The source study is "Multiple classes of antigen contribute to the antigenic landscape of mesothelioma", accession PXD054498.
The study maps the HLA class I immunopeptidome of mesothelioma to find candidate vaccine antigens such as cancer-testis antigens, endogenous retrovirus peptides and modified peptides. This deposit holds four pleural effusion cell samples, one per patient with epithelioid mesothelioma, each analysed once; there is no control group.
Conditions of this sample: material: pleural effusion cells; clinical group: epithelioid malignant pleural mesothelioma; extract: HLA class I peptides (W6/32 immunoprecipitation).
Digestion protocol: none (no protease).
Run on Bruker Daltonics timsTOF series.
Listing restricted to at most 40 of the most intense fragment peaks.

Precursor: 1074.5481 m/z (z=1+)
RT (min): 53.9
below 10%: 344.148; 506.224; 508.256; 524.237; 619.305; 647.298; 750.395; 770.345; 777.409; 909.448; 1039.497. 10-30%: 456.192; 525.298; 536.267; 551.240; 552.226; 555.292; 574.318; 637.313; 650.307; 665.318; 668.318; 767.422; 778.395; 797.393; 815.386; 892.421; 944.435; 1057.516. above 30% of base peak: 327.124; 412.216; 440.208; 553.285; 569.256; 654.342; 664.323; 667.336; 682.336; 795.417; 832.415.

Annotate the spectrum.
internal PDN = 327.124; internal LPDN = 440.208; b5-H2O = 551.240; b5-NH3 = 552.226; b5 = 569.256; a6 = 654.342; b6-H2O = 664.323; b6-NH3 = 665.318; internal PDNILN = 667.336; b6 = 682.336; a7 = 767.422; b7-H2O = 777.409; b7-NH3 = 778.395; b7 = 795.417; y7-NH3 = 815.386; y7 = 832.415; b8-NH3 = 892.421; b8 = 909.448; parent-NH3 = 1057.516

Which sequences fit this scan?
* ELPDNILNF, firm

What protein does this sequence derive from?
Semaphorin-4C (SEMA4C, Q9C0C4), residues 385 to 393.